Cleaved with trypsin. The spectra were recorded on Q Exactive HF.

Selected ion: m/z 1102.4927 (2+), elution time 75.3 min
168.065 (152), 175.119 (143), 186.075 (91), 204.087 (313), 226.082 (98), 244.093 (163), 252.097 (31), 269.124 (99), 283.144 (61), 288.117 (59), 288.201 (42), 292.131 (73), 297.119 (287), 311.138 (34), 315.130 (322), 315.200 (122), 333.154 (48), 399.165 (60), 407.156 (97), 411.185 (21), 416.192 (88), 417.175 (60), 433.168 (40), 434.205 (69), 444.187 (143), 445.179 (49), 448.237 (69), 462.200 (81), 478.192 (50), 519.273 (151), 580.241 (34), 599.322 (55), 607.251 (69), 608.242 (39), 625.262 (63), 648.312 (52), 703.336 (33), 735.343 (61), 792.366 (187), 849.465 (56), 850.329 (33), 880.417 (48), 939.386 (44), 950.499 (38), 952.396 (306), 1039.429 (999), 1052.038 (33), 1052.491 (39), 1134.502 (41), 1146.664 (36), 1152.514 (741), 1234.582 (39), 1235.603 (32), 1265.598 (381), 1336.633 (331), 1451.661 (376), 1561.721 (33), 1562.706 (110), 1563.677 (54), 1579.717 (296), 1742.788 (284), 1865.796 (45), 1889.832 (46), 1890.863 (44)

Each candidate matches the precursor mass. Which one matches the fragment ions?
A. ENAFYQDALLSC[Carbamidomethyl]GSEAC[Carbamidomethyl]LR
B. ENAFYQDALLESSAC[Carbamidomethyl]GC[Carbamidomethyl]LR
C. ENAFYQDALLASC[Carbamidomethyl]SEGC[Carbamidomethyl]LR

Answer: A
b and y ions that find a matching peak: 21 for A, 16 for B and 16 for C.

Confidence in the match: high
Fragment ions: 175.119 is y1; 288.201 is y2; 448.237 is y3; 519.273 is y4; 648.312 is y5; 735.343 is y6; 792.366 is y7; 952.396 is y8; 1039.429 is y9; 1152.514 is y10; 1265.598 is y11; 1336.633 is y12; 1451.661 is y13; 1579.717 is y14; 1742.788 is y15; 1889.832 is y16; 244.093 is b2; 315.130 is b3; 462.200 is b4; 625.262 is b5; 939.386 is b8; 1134.502 is y10-H2O; 1561.721 is y14-H2O; 1562.706 is y14-NH3; 226.082 is b2-H2O; 297.119 is b3-H2O; 444.187 is b4-H2O; 607.251 is b5-H2O; 850.329 is b7-H2O; 1234.582 is b11-H2O; 434.205 is a4; 283.144 is int FY-CO; 288.117 is int SEA; 292.131 is int YQ; 311.138 is int FY; 333.154 is int NAF; 407.156 is int YQD; 478.192 is int YQDA